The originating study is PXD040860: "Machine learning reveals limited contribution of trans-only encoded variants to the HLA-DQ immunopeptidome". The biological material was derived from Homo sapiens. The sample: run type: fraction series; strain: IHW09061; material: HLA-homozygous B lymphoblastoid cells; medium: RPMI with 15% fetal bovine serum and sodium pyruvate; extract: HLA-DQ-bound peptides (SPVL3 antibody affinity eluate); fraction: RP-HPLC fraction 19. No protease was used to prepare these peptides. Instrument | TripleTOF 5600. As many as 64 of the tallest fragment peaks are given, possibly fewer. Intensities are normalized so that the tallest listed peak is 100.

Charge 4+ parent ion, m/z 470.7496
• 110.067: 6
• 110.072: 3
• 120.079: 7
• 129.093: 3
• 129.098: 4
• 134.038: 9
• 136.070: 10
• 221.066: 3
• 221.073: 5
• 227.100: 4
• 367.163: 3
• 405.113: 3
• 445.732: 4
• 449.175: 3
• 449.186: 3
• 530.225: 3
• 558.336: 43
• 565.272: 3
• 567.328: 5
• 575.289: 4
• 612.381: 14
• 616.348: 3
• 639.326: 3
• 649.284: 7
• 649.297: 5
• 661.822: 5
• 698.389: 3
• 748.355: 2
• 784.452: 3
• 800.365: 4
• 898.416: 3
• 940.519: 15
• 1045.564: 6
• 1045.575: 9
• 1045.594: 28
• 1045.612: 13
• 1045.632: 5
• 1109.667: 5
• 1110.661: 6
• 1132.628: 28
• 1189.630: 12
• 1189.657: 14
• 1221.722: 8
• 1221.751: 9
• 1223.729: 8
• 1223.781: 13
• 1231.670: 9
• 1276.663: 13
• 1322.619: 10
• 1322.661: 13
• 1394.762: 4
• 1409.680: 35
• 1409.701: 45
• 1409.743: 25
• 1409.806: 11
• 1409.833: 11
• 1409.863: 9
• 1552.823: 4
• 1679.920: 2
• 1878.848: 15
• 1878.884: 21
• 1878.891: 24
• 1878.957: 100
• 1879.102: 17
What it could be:
1. TPEGTYVSPFKDVRQR | good, 90%
Precursor mass error: +5.6 ppm | Share of listed intensity explained: 22% | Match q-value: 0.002 | Source protein: Peroxisomal acyl-coenzyme A oxidase 3 (ACOX3, O15254) | Protein positions: 281-296 | Residues the ladder does not order: T1-E3, G4-T5, P9-D12, V13-R16
Fragment ions: 120.079 -> imm. F | 367.163 -> b4-H2O | 558.336 -> y4 | 616.348 -> y10²⁺ | 649.284 -> b6 | 661.822 -> b12²⁺ | 748.355 -> b7 | 784.452 -> y6-NH3 | 1045.594 -> y8 | 1132.628 -> y9 | 1231.670 -> y10 | 1322.619 -> b12 | 1394.762 -> y11 | 1552.823 -> y13